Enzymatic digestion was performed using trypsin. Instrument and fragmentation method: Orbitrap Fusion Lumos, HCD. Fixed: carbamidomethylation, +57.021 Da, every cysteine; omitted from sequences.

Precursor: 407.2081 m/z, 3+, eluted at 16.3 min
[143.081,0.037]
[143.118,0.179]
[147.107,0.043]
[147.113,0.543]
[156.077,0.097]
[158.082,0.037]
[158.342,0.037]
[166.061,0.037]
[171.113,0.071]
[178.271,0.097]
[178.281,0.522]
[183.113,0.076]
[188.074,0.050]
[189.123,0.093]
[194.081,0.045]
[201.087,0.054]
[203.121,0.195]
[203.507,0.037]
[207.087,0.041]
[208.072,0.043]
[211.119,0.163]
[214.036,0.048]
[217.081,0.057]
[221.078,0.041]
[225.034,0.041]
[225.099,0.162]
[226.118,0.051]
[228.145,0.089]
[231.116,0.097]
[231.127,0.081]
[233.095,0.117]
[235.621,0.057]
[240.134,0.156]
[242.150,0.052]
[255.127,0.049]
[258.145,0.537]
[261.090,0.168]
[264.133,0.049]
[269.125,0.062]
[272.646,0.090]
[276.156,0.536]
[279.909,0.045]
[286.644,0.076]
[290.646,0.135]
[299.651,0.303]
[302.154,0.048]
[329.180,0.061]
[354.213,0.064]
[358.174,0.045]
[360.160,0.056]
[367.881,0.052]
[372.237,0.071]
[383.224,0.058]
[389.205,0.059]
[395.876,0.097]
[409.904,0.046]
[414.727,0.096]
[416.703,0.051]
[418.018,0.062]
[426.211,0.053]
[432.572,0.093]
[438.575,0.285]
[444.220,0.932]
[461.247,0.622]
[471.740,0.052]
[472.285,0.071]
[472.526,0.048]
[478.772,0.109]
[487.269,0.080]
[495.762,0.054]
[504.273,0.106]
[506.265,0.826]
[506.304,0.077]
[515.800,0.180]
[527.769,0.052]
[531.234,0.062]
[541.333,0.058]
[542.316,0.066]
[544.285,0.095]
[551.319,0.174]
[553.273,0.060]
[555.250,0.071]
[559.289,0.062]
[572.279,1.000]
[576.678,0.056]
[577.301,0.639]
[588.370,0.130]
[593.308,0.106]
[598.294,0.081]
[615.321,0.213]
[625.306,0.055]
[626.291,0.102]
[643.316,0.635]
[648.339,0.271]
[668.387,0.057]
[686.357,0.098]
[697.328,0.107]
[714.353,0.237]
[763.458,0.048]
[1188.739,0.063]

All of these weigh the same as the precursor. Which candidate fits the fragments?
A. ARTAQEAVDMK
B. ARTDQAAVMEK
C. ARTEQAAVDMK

Answer: B
Compare the matched b and y ions: 3 for A, 11 for B and 3 for C.

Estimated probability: 99%
Fragment assignments: 143.08 (internal AA), 143.12 (internal AV-CO), 147.11 (y1), 171.11 (internal AV), 203.12 (internal VM-CO), 211.12 (b2-NH3), 217.08 (internal TD), 228.15 (b2), 231.12 (internal VM), 233.10 (internal ME-CO), 242.15 (internal AAV), 258.15 (y2-H2O), 261.09 (internal ME), 276.16 (y2), 286.64 (b5 2+), 302.15 (internal AVM), 360.16 (internal VME), 426.21 (b4-H2O), 444.22 (b4), 506.27 (y4), 544.29 (a5), 555.25 (b5-NH3), 559.29 (y5-H2O), 572.28 (b5), 577.30 (y5), 615.32 (a6), 625.31 (b6-H2O), 626.29 (b6-NH3), 643.32 (b6), 648.34 (y6), 686.36 (a7), 697.33 (b7-NH3), 714.35 (b7)